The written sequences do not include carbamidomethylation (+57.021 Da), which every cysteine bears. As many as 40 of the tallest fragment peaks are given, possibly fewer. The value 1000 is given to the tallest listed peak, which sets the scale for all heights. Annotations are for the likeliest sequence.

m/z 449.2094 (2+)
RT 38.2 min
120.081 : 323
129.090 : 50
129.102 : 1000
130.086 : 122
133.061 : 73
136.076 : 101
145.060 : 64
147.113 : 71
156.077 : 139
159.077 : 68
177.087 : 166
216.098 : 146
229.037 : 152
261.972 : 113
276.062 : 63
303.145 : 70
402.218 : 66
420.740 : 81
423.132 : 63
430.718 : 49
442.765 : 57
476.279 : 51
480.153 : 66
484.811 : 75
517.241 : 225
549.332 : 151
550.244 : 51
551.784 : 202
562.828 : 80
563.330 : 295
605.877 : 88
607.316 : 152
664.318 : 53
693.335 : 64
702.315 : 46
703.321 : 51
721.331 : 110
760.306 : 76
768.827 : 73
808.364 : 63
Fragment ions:
F immonium: 120.081
y2-H2O: 159.077
y2: 177.087
y3-H2O: 216.098
b3: 402.218
internal CDF: 423.132
internal CDFG: 480.153
b4: 517.241
b5: 664.318
a6: 693.335
b6-H2O: 703.321
b6: 721.331
b7: 808.364
Interpretation: KLCDFGSA, 0.98
Modifications: only the fixed ones
Elemental formula: C38H60N10O13S
Theoretical neutral mass: 896.4062 Da
Precursor error: -2.2 ppm
Order taken from the database: K1-C3

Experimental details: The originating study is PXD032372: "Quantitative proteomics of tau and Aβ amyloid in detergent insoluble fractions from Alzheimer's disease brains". Sample origin: Homo sapiens. Recorded for this sample: material: frontal cortex; clinical group: Alzheimer's disease. Proteins were cut into peptides with Lys-N. The mass spectrometer used was Orbitrap Eclipse, with HCD as the fragmentation method.